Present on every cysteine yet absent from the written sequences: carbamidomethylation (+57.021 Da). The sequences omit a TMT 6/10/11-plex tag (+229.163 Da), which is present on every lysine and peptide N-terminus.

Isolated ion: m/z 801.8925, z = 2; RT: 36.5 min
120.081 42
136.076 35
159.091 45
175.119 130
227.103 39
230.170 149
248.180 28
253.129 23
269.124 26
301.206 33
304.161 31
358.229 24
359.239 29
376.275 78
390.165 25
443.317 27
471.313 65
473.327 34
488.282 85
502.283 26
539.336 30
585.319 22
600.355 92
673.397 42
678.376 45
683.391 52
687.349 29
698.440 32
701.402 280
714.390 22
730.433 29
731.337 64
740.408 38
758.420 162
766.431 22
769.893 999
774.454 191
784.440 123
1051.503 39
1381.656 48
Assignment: GSGAM(ox)FGFDEIAR
Assignment confidence: fairly confident, 90%
Modified residues: oxidation on M5
Molecular formula: C67[13C]4H108N17[15N]O22S
Precursor error: -0.4 ppm
From protein: Chemotaxis protein CheA (DQK91_17850, A0A6P1ZFE8)
Taxon: Oceanidesulfovibrio marinus
Stretches of unproven order: G1-A4, M5-D9, I11-A12
Marked peaks:
120.081 42 imm(F)
136.076 35 ?
159.091 45 ?
175.119 130 y1
227.103 39 ?
230.170 149 whole tag
248.180 28 ?
253.129 23 ?
269.124 26 ?
301.206 33 ?
304.161 31 ?
358.229 24 ?
359.239 29 y3
376.275 78 ?
390.165 25 ?
443.317 27 ?
471.313 65 ?
473.327 34 ?
488.282 85 y4
502.283 26 b4
539.336 30 ?
585.319 22 b5-CH4SO
600.355 92 ?
673.397 42 ?
678.376 45 ?
683.391 52 ?
687.349 29 ?
698.440 32 ?
701.402 280 ?
714.390 22 ?
730.433 29 ?
731.337 64 ?
740.408 38 ?
758.420 162 ?
766.431 22 ?
769.893 999 prec-CH4SO^2
774.454 191 ?
784.440 123 ?
1051.503 39 b9-CH4SO
1381.656 48 ?

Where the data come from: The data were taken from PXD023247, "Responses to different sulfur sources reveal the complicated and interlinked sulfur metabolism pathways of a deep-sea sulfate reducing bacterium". Source species: Oceanidesulfovibrio marinus. Proteolysis: trypsin. Instrument: Q Exactive Plus (fragmentation by HCD).